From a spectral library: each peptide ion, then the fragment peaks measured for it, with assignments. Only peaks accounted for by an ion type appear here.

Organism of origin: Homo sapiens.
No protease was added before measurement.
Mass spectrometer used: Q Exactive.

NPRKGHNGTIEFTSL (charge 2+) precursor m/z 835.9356
219.134	2.1 "y2+"
320.182	1.3 "y3+"
368.203	1.3 "b3+"
473.240	1.1 "b9-NH3++"
496.297	1.8 "b4+"
553.320	1.2 "b5+"
593.806	1.5 "b11-H2O++"
690.382	3.7 "b6+"
778.910	1.7 "y14++"
804.419	2.9 "b7+"
944.474	1.1 "b9-H2O+"
962.494	4.3 "b9+"
1047.576	5.2 "a10+"
1057.566	2.6 "b10-H2O+"
1058.550	1.4 "b10-NH3+"
1075.577	12.8 "b10+"
1187.588	6.3 "b11-NH3+"
1204.619	28.1 "b11+"
1333.665	5.1 "b12-H2O+"
1334.668	5.4 "b12-NH3+"
1351.676	25.1 "b12+"
1424.737	3.7 "a13+"
1434.716	16.4 "b13-H2O+"
1452.734	24.8 "b13+"
1511.761	1.7 "a14+"
1521.757	15.2 "b14-H2O+"
1539.770	13.8 "b14+"
1670.858	100.0 "precursor+"
Est. probability: 99%

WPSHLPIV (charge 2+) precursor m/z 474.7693
159.092	81.6 "immonium W"
231.171	8.9 "y2+"
256.145	3.9 "a2+"
284.139	5.2 "b2+"
304.140	6.9 "int. PSH-H2O"
322.151	19.5 "int. PSH"
328.223	31.4 "y3+"
338.181	12.4 "int. SHL"
381.730	3.2 "y7++"
416.229	3.0 "b7++"
435.235	74.7 "int. PSHL"
441.304	4.8 "y4+"
508.230	18.4 "b4+"
532.288	20.8 "int. PSHLP"
593.320	23.6 "a5+"
603.304	6.3 "b5-H2O+"
621.313	100.0 "b5+"
645.373	21.4 "int. PSHLPI"
665.391	3.1 "y6+"
690.374	35.6 "a6+"
718.365	74.0 "b6+"
744.441	2.7 "y7-H2O+"
762.449	25.0 "y7+"
803.459	26.4 "a7+"
831.452	21.8 "b7+"
Est. probability: 99%

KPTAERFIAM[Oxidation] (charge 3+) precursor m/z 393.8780
166.053	20.0 "y1+"
173.092	13.4 "y2-CH4SO+"
226.155	4.1 "b2+"
237.090	5.6 "y2+"
555.287	2.5 "int. PTAER"
589.348	1.7 "y5-CH4SO+"
683.382	4.4 "b6+"
702.356	11.3 "int. PTAERF"
718.389	6.4 "y6-CH4SO+"
789.426	21.5 "y7-CH4SO+"
813.424	4.3 "b7-NH3+"
830.454	14.6 "b7+"
890.473	25.5 "y8-CH4SO+"
915.540	22.9 "a8+"
926.513	6.8 "b8-NH3+"
943.530	37.0 "b8+"
954.473	2.0 "y8+"
987.523	100.0 "y9-CH4SO+"
997.549	6.4 "b9-NH3+"
1014.571	32.6 "b9+"
Est. probability: 99%

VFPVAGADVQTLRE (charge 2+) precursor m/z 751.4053
120.078	4.9 "immonium F"
169.133	25.2 "int. PV-CO"
197.128	18.0 "int. PV"
219.149	11.0 "a2+"
228.134	1.3 "int. VQ"
247.144	6.8 "b2+"
268.166	8.2 "int. PVA"
304.159	1.3 "y2+"
325.186	2.9 "int. PVAG"
344.196	2.7 "b3+"
396.225	1.6 "int. PVAGA"
415.233	1.4 "int. FPVA"
511.248	3.4 "int. PVAGAD"
514.297	2.4 "b5+"
518.292	2.7 "y4+"
579.803	2.2 "y11++"
646.352	4.4 "y5+"
745.420	14.8 "y6+"
860.442	9.8 "y7+"
913.468	1.5 "y8-H2O+"
931.488	9.0 "y8+"
988.504	50.8 "y9+"
1059.543	100.0 "y10+"
1158.616	21.4 "y11+"
1255.668	89.0 "y12+"
1402.734	6.8 "y13+"
Est. probability: 99%

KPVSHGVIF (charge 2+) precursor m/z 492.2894
120.081	6.1 "immonium F"
166.086	9.7 "y1+"
279.170	14.4 "y2+"
325.226	2.1 "b3+"
381.188	3.6 "int. VSHG"
478.243	3.0 "int. PVSHG"
549.314	12.0 "b5+"
577.310	14.1 "int. PVSHGV"
589.306	5.6 "b6-NH3+"
606.335	48.6 "b6+"
659.353	2.5 "y6+"
677.410	40.0 "a7+"
687.393	5.8 "b7-H2O+"
688.382	16.4 "b7-NH3+"
705.403	100.0 "b7+"
818.489	23.9 "b8+"
855.470	11.5 "y8+"
Est. probability: 99%